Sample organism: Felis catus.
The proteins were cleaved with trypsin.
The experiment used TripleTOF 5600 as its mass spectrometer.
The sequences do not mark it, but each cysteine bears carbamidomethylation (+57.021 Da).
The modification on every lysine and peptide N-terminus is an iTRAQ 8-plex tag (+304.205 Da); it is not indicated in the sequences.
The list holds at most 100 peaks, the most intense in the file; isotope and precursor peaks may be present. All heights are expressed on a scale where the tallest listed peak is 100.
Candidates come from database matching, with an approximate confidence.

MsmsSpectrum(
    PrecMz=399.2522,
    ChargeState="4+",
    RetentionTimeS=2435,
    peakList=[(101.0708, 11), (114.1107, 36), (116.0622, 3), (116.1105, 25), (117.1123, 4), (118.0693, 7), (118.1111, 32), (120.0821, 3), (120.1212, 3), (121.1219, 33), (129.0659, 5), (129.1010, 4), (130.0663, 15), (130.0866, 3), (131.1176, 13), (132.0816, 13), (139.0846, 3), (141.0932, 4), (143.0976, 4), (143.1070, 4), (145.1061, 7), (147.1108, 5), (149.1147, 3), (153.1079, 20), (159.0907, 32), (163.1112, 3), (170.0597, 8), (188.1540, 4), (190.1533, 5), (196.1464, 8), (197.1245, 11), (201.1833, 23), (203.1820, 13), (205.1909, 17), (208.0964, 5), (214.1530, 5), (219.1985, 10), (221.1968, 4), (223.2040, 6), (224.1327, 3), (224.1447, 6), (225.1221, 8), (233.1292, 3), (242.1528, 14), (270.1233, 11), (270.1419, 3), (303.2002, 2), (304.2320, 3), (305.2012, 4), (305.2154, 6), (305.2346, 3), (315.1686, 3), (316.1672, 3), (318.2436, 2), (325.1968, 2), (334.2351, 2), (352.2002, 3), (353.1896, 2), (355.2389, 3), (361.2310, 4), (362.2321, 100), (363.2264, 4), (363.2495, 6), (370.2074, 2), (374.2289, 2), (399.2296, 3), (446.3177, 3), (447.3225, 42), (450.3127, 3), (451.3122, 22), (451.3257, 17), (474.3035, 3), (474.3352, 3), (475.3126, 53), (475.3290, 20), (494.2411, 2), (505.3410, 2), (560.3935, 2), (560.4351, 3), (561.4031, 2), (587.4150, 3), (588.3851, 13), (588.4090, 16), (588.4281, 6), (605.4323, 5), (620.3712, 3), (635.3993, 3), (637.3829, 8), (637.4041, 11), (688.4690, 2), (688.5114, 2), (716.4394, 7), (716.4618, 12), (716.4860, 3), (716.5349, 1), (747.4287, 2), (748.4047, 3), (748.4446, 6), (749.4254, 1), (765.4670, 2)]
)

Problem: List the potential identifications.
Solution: GLLQLQWK
Confidence: confident

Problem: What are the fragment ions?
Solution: imm. Q (101.0708) | reporter (114.1107) | reporter (116.1105) | reporter (117.1123) | reporter (118.1111) | reporter (120.1212) | reporter (121.1219) | imm. W (159.0907) | cleaved tag (305.2154) | a1 (334.2351) | b1 (362.2321) | internal QLQ (370.2074) | a2 (447.3225) | y1 (451.3122) | b2 (475.3126) | b3 (588.4090) | y2-NH3 (620.3712) | y2 (637.4041) | a4 (688.4690) | b4 (716.4618) | y3-NH3 (748.4446) | y3 (765.4670)